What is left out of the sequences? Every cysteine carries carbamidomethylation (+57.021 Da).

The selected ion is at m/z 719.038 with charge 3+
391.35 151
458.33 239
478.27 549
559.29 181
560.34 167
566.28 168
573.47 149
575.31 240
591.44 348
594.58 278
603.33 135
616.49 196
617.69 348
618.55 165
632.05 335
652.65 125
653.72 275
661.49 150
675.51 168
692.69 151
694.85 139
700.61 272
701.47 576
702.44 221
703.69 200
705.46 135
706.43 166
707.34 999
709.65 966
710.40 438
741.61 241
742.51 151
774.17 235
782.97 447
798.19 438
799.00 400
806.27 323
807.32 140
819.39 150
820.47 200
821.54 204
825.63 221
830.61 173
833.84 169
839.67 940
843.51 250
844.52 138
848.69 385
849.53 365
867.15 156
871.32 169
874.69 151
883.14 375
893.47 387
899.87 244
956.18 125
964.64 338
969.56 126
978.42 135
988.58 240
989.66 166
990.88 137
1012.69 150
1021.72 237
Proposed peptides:
  INELSVHIENLSSQLSSER (confidence 99%)
Modified residues: none
Formula: C90H151N27O34
Theoretical neutral mass: 2154.0917 Da
Explained intensity: 30%
Backbone bonds with an ion: 9 of 18
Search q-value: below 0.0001
Precursor neutral mass: 2154.092 Da
Order taken from the database: E3-L4, S5-N10, S13-Q14, S17-R19
What each peak is:
ion	m/z
y3+	391.35
y4+	478.27
y5+	591.44
y7+	806.27
y8+	893.47
y15++	843.51
y17++	964.64
y18++	1021.72
b10++	575.31
b11++	632.05
b12++	675.51
b14++	782.97
b15++	839.67
b16++	883.14
y7+ iso1	807.32

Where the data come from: Source organism: Magallana gigas. Recorded for this sample: material: gill mitochondria; extract: phosphoprotein-enriched mitochondrial proteins. Enzymatic digestion was performed using trypsin. MS2 resolution: low (0.5 m/z tolerance).